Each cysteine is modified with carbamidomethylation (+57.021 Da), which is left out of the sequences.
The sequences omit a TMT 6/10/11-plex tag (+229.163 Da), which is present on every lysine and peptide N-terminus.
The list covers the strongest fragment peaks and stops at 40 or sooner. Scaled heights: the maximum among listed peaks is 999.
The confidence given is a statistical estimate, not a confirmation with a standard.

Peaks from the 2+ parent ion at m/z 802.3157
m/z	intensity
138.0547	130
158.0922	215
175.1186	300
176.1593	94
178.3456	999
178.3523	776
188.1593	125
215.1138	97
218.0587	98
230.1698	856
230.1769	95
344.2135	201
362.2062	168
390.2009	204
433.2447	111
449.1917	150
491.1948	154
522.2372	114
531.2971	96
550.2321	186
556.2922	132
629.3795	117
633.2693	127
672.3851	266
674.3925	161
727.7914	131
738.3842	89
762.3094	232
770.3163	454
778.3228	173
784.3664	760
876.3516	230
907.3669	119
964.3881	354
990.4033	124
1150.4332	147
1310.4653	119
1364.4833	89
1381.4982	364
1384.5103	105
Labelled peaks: y1 +R = 175.1186 | y4 +GCG = 449.1917 | y7 +NSQ = 778.3228 | y8 +E = 907.3669 | b1 +C = 390.2009 | b2 +C = 550.2321 | y1-NH3 = 158.0922 | y2-NH3 = 215.1138 | y9-CH4SO = 990.4033 | y10-CH4SO = 1150.4332 | b3-CH4SO = 633.2693 | b4-CH4SO = 762.3094 | b5-CH4SO = 876.3516 | a1 = 362.2062 | a2 = 522.2372 | prec-CH4SO 2+ = 770.3163 | cleaved tag = 230.1698
Candidates, best first:
#1 CCM[Oxidation]ENSQGCGR (prob. 0.99)
Molecular formula: C55[13C]4H99N20[15N]O23S4; Matched intensity: 41%; Bond coverage: 6 of 10; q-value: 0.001; Stretches of unproven order: N5-Q7, G8-G10

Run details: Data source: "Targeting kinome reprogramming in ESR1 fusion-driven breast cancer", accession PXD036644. The study covers Homo sapiens and Mus musculus. Experimental condition: material: patient-derived xenograft tumor; clinical group: ER-positive breast cancer; fraction: 05. Protease: trypsin. Fragment spectra were generated by HCD and measured on LTQ Orbitrap.